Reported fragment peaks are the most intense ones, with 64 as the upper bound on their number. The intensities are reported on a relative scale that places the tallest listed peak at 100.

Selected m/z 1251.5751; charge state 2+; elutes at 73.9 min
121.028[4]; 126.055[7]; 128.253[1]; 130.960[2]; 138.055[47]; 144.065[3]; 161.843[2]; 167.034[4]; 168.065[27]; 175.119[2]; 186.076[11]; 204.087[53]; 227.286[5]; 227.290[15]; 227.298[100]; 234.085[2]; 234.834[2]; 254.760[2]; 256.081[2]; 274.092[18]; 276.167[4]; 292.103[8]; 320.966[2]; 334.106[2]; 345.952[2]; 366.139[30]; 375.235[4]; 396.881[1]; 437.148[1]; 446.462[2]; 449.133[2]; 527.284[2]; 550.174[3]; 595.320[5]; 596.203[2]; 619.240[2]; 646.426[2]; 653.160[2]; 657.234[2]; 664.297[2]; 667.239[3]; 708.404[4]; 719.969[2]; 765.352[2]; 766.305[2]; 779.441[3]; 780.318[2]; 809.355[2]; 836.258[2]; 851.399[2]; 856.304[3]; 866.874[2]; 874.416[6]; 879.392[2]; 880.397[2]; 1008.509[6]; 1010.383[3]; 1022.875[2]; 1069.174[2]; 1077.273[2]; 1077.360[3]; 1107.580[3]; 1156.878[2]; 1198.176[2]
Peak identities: y1 (175.119) | y2 (276.167) | y3 (375.235) | y5 (595.320) | y6 (708.404) | y7 (779.441) | y9 (1008.509) | y10 (1107.580) | b6 (619.240) | b7 (766.305) | b8 (879.392) | a8 (851.399)
Putative IDs:
#1 AVDAM(+15.99)DFINDATDVNDALGYVTR	90%
PTMs: oxidation on M5 | Elemental formula: C106H164N28O40S | Mass error: -1.0 ppm | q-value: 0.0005 | Species: Homo sapiens | Measured neutral mass: 2501.136 Da

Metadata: Taxon: Homo sapiens. The sample was digested using trypsin. The mass spectrometer used was Orbitrap Exploris 480, with HCD as the fragmentation method.